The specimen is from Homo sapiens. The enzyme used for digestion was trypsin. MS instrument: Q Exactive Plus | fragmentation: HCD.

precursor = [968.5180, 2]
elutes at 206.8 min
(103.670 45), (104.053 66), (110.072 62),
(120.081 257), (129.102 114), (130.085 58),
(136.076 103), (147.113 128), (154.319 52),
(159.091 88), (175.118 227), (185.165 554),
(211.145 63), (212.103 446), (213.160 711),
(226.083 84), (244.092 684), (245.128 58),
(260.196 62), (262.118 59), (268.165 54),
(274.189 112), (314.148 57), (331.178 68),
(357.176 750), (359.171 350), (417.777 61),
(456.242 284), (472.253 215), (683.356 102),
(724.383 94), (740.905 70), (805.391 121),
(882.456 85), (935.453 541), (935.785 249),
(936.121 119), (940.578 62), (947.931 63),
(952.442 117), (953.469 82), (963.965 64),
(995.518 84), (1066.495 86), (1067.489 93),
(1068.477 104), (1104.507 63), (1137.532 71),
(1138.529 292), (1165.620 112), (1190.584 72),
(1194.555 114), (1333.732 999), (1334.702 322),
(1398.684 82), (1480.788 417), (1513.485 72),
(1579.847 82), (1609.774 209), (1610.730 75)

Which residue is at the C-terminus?
Arginine, symbol R.

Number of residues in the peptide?
17 residues long.

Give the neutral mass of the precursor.
1935.021 Da. Working: subtract the proton mass 1.00728 from the m/z, then multiply by 2.

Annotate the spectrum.
120.081 = F immonium, 136.076 = Y immonium, 175.118 = y1+, 226.083 = b2-H2O+, 244.092 = b2+, 357.176 = b3+, 456.242 = b4+, 683.356 = y5+, 740.905 = y13++, 882.456 = y7+, 995.518 = y8+, 1165.620 = y10+, 1333.732 = y12+, 1480.788 = y13+, 1579.847 = y14+

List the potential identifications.
NEIVFPAGILQAPFYTR 99%

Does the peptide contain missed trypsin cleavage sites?
No missed sites.